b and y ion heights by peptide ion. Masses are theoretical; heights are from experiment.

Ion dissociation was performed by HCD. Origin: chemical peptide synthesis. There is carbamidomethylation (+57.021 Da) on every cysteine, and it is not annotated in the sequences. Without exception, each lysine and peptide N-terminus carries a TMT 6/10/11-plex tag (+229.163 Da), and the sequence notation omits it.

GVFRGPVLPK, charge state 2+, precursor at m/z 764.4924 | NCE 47
pic 287.192 intensité 75 = b1+
pic 376.276 intensité 46 = y1+
pic 386.260 intensité 94 = b2+
pic 471.790 intensité 3 = b7++
pic 473.328 intensité 100 = y2+
pic 533.328 intensité 46 = b3+
pic 586.413 intensité 13 = y3+
pic 689.430 intensité 23 = b4+
pic 746.451 intensité 5 = b5+
pic 839.555 intensité 5 = y6+
pic 942.572 intensité 5 = b7+
pic 1152.709 intensité 3 = b9+

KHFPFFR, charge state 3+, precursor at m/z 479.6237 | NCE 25
pic 175.119 intensité 41 = y1+
pic 283.658 intensité 2 = y4++
pic 294.218 intensité 30 = b1++
pic 322.187 intensité 2 = y2+
pic 357.192 intensité 2 = y5++
pic 362.747 intensité 46 = b2++
pic 425.722 intensité 9 = y6++
pic 436.281 intensité 100 = b3++
pic 484.808 intensité 6 = b4++
pic 558.342 intensité 40 = b5++
pic 566.309 intensité 64 = y4+
pic 587.428 intensité 7 = b1+
pic 631.876 intensité 52 = b6++
pic 713.377 intensité 18 = y5+
pic 850.436 intensité 22 = y6+
pic 871.555 intensité 2 = b3+

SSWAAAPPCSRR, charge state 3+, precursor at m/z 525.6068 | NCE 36
pic 175.119 intensité 44 = y1+
pic 209.630 intensité 2 = y3++
pic 317.202 intensité 4 = b1+
pic 331.220 intensité 1 = y2+
pic 338.171 intensité 17 = y5++
pic 386.698 intensité 87 = y6++
pic 404.234 intensité 11 = b2+
pic 418.252 intensité 2 = y3+
pic 422.216 intensité 13 = y7++
pic 457.735 intensité 5 = y8++
pic 493.253 intensité 5 = y9++
pic 578.283 intensité 5 = y4+
pic 586.293 intensité 2 = y10++
pic 590.314 intensité 28 = b3+
pic 629.809 intensité 5 = y11++
pic 661.351 intensité 85 = b4+
pic 675.336 intensité 30 = y5+
pic 700.851 intensité 10 = b11++
pic 732.388 intensité 100 = b5+
pic 772.388 intensité 27 = y6+
pic 803.425 intensité 55 = b6+
pic 843.425 intensité 4 = y7+
pic 914.463 intensité 4 = y8+
pic 985.500 intensité 1 = y9+

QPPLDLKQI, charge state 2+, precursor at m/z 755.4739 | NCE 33
pic 358.229 intensité 100 = b1+
pic 455.282 intensité 3 = b2+
pic 528.337 intensité 4 = y7++
pic 576.863 intensité 69 = y8++
pic 617.418 intensité 6 = y3+
pic 625.897 intensité 10 = b7++
pic 665.418 intensité 2 = b4+
pic 689.927 intensité 12 = b8++
pic 730.502 intensité 23 = y4+
pic 780.445 intensité 14 = b5+
pic 845.529 intensité 5 = y5+
pic 958.613 intensité 2 = y6+
pic 1055.666 intensité 10 = y7+
pic 1152.719 intensité 78 = y8+

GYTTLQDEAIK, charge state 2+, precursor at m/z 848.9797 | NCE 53
pic 287.192 intensité 100 = b1+
pic 376.276 intensité 34 = y1+
pic 450.255 intensité 51 = b2+
pic 489.360 intensité 7 = y2+
pic 523.308 intensité 26 = y7++
pic 551.303 intensité 39 = b3+
pic 560.397 intensité 5 = y3+
pic 624.356 intensité 17 = y9++
pic 652.350 intensité 24 = b4+
pic 689.440 intensité 1 = y4+
pic 765.434 intensité 5 = b5+
pic 893.493 intensité 2 = b6+
pic 1008.520 intensité 6 = b7+

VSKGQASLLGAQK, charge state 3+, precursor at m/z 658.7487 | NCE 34
pic 329.239 intensité 19 = b1+
pic 376.276 intensité 45 = y1+
pic 387.268 intensité 6 = b3++
pic 479.808 intensité 26 = b5++
pic 504.334 intensité 23 = y2+
pic 515.326 intensité 32 = b6++
pic 558.843 intensité 68 = b7++
pic 575.371 intensité 23 = y3+
pic 615.385 intensité 100 = b8++
pic 632.393 intensité 84 = y4+
pic 671.927 intensité 52 = b9++
pic 700.437 intensité 32 = b10++
pic 735.956 intensité 16 = b11++
pic 745.477 intensité 39 = y5+
pic 799.985 intensité 6 = b12++
pic 823.504 intensité 26 = y12++
pic 858.561 intensité 13 = y6+
pic 945.593 intensité 10 = y7+
pic 1016.630 intensité 10 = y8+
pic 1229.762 intensité 6 = b8+

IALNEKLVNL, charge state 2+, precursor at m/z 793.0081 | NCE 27
pic 246.145 intensité 5 = y2+
pic 343.254 intensité 22 = b1+
pic 414.291 intensité 15 = b2+
pic 527.375 intensité 9 = b3+
pic 564.363 intensité 12 = b6++
pic 620.905 intensité 29 = b7++
pic 641.418 intensité 4 = b4+
pic 670.439 intensité 100 = b8++
pic 727.461 intensité 49 = b9++
pic 770.461 intensité 13 = b5+
pic 815.555 intensité 9 = y5+
pic 1058.641 intensité 8 = y7+
pic 1171.725 intensité 8 = y8+
pic 1242.762 intensité 13 = y9+

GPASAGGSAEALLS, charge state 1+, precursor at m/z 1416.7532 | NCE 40
pic 287.192 intensité 91 = b1+
pic 384.244 intensité 21 = b2+
pic 455.282 intensité 67 = b3+
pic 542.314 intensité 100 = b4+
pic 613.351 intensité 35 = b5+
pic 670.372 intensité 35 = b6+
pic 727.394 intensité 34 = b7+
pic 814.426 intensité 55 = b8+
pic 885.463 intensité 31 = b9+
pic 1014.505 intensité 61 = b10+
pic 1085.542 intensité 21 = b11+

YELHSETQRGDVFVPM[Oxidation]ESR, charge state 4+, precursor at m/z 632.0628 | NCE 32
pic 175.119 intensité 5 = y1+
pic 262.151 intensité 24 = y2+
pic 318.145 intensité 68 = y5++
pic 367.679 intensité 5 = y6++
pic 386.713 intensité 27 = b4++
pic 391.194 intensité 6 = y3+
pic 393.234 intensité 3 = b1+
pic 430.229 intensité 10 = b5++
pic 458.572 intensité 2 = b9+++
pic 494.750 intensité 6 = b6++
pic 515.921 intensité 51 = b11+++
pic 522.276 intensité 41 = b2+
pic 538.229 intensité 6 = y4+
pic 545.274 intensité 2 = b7++
pic 548.944 intensité 40 = b12+++
pic 597.967 intensité 48 = b13+++
pic 609.304 intensité 3 = b8++
pic 630.990 intensité 25 = b14+++
pic 635.282 intensité 84 = y5+
pic 635.360 intensité 27 = b3+
pic 663.341 intensité 3 = b15+++
pic 668.658 intensité 10 = y17+++
pic 718.851 intensité 3 = y12++
pic 734.350 intensité 6 = y6+
pic 769.375 intensité 10 = y13++
pic 772.419 intensité 3 = b4+
pic 773.378 intensité 25 = b11++
pic 822.913 intensité 49 = b12++
pic 833.896 intensité 10 = y14++
pic 877.412 intensité 40 = y15++
pic 881.419 intensité 2 = y7+
pic 896.447 intensité 100 = b13++
pic 945.981 intensité 29 = b14++
pic 980.487 intensité 5 = y8+

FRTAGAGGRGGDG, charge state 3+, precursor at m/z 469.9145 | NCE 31
pic 191.066 intensité 31 = y2+
pic 267.173 intensité 62 = b2++
pic 288.130 intensité 6 = y7++
pic 317.697 intensité 19 = b3++
pic 323.649 intensité 19 = y8++
pic 352.160 intensité 6 = y9++
pic 353.216 intensité 12 = b4++
pic 377.239 intensité 12 = b1+
pic 381.727 intensité 12 = b5++
pic 417.245 intensité 12 = b6++
pic 445.756 intensité 12 = b7++
pic 474.267 intensité 25 = b8++
pic 518.232 intensité 19 = y6+
pic 575.253 intensité 100 = y7+
pic 646.290 intensité 37 = y8+
pic 703.312 intensité 81 = y9+
pic 774.349 intensité 25 = y10+
pic 875.397 intensité 19 = y11+

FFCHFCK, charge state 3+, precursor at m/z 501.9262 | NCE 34
pic 268.657 intensité 3 = y2++
pic 342.191 intensité 9 = y3++
pic 376.276 intensité 39 = y1+
pic 377.239 intensité 10 = b1+
pic 410.720 intensité 15 = y4++
pic 411.202 intensité 35 = b4++
pic 484.736 intensité 6 = b5++
pic 490.736 intensité 3 = y5++
pic 524.307 intensité 27 = b2+
pic 536.306 intensité 100 = y2+
pic 564.270 intensité 4 = y6++
pic 564.751 intensité 4 = b6++
pic 683.375 intensité 64 = y3+
pic 684.338 intensité 76 = b3+
pic 820.434 intensité 5 = y4+
pic 821.397 intensité 16 = b4+
pic 968.465 intensité 2 = b5+